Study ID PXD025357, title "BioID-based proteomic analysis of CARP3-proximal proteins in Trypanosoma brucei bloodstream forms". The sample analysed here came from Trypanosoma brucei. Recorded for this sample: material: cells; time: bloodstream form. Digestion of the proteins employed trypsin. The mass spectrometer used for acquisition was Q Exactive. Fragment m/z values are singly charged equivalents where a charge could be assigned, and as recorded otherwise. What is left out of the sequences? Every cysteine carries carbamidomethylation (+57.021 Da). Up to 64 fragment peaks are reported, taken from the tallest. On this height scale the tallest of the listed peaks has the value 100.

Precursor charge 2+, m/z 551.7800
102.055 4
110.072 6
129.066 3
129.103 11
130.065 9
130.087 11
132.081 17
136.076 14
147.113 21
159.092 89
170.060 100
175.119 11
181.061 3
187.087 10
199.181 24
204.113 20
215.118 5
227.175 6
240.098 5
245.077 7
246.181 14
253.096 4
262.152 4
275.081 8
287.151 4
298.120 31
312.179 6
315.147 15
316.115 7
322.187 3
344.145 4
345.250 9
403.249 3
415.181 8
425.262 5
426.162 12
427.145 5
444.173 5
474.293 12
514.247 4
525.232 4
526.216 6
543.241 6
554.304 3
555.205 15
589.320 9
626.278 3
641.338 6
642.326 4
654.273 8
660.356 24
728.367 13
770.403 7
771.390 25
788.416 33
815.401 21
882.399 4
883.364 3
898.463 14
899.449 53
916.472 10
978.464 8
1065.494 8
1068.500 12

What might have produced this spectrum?
WQQADEVVK
Assignment confidence: 0.99

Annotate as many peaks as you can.
- 147.113: y1
- 246.181: y2
- 345.250: y3
- 474.293: y4
- 589.320: y5
- 660.356: y6
- 788.416: y7
- 916.472: y8
- 315.147: b2
- 514.247: b4
- 129.103: y1-H2O
- 130.087: y1-NH3
- 770.403: y7-H2O
- 771.390: y7-NH3
- 898.463: y8-H2O
- 899.449: y8-NH3
- 298.120: b2-NH3
- 287.151: a2
- 245.077: internal-DE
- 316.115: internal-ADE
- 344.145: internal-DEV
- 415.181: internal-ADEV
- 444.173: internal-QADE
- 102.055: E immonium
- 159.092: W immonium

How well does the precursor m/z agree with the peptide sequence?
Since the calculated m/z is 551.7800, the error works out to 0.0 ppm.

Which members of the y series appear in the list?
y1, y2, y3, y4, y5, y6, y7 and y8.

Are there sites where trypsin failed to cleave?
Zero missed sites.

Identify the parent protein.
Retrotransposon hot spot (RHS) protein, putative (3B10.190, Q584M7), residues 140 to 148; the same sequence is also encoded elsewhere (other genes: 2).